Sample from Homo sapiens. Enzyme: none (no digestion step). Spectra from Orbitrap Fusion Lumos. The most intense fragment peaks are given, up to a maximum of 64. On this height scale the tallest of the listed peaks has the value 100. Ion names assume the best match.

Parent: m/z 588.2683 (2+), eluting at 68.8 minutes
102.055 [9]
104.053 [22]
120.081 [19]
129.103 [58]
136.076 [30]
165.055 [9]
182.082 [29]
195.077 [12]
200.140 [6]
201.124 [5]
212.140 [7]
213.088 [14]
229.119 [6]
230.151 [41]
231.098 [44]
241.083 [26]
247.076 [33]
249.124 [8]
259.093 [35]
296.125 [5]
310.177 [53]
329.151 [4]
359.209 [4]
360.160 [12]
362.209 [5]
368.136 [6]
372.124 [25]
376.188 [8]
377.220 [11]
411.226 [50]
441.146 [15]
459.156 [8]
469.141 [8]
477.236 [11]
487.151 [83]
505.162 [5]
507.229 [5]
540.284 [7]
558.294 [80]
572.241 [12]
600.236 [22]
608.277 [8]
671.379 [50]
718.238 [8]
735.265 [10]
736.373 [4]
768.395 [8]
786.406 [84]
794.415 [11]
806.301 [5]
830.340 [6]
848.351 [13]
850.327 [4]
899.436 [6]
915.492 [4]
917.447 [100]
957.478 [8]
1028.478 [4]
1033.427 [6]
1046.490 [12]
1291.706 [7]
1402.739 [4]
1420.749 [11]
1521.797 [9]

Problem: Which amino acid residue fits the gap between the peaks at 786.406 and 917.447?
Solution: The match is methionine (M): gap 131.041, residue mass 131.040.

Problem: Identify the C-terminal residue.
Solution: Tyrosine, Y.

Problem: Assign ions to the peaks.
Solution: 182.082 = y1 +Y; 310.177 = y2 +K; 411.226 = y3 +T; 558.294 = y4 +F; 671.379 = y5 +L; 786.406 = y6 +D; 917.447 = y7 +M; 1046.490 = y8 +E; 259.093 = b2 +EE; 505.162 = b4 +MD; 540.284 = y4-H2O; 768.395 = y6-H2O; 899.436 = y7-H2O; 1028.478 = y8-H2O; 241.083 = b2-H2O; 372.124 = b3-H2O; 487.151 = b4-H2O; 600.236 = b5-H2O; 848.351 = b7-H2O; 102.055 = a1; 231.098 = a2; 201.124 = int. DL-CO; 212.140 = int. TK-H2O; 229.119 = int. DL; 230.151 = int. TK; 247.076 = int. MD; 249.124 = int. FT; 359.209 = int. FTK-H2O; 360.160 = int. MDL; 362.209 = int. LFT; 376.188 = int. DLF; 377.220 = int. FTK; 477.236 = int. DLFT; 507.229 = int. MDLF; 104.053 = immonium M; 120.081 = immonium F; 136.076 = immonium Y

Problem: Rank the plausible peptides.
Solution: EEMDLFTKY
ID confidence: very high, 99%